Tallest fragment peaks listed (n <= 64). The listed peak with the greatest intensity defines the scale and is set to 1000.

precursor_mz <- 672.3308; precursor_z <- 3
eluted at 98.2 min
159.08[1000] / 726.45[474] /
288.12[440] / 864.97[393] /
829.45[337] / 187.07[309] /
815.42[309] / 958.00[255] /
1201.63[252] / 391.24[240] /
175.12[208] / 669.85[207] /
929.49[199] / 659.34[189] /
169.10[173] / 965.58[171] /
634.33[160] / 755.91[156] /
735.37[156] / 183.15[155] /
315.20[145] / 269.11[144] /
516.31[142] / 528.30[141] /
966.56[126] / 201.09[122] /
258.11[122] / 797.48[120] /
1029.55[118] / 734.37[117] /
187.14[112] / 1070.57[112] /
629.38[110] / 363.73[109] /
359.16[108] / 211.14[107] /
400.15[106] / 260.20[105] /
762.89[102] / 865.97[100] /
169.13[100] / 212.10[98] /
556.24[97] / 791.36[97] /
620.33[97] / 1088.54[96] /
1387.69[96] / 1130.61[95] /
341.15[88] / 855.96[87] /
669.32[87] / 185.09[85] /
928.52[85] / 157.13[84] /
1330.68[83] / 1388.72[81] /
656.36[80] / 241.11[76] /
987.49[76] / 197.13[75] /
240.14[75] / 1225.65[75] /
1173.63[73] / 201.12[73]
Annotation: 159.08: a(2), 726.45: y(6), 288.12: b(3), 187.07: b(2), 175.12: y(1), 965.58: y(9), 315.20: y(5)^2, 516.31: y(4), 797.48: y(7), 363.73: y(6)^2, 240.14: internal PAA
Proposed peptides:
- DATTGDTLC[Carbamidomethyl]DPAAPIVLER [high, 90%]
Modified residues: carbamidomethylation on C9
Molecular formula: C84H139N23O32S
Precursor mass error: +1.4 ppm
Explained intensity: 31%
Bond coverage: 8 of 18
Source protein: Elongation factor G 1 (fusA1, Q1LI29)
Protein's organism: Cupriavidus metallidurans
Precursor neutral mass: 2013.971 Da

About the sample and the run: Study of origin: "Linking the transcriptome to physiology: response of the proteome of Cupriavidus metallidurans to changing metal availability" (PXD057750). The sample was prepared from Cupriavidus metallidurans CH34. The sample: medium: Tris-buffered mineral salt medium with sodium gluconate. Protease for the digest: trypsin. These are HCD spectra acquired on Orbitrap Exploris 480.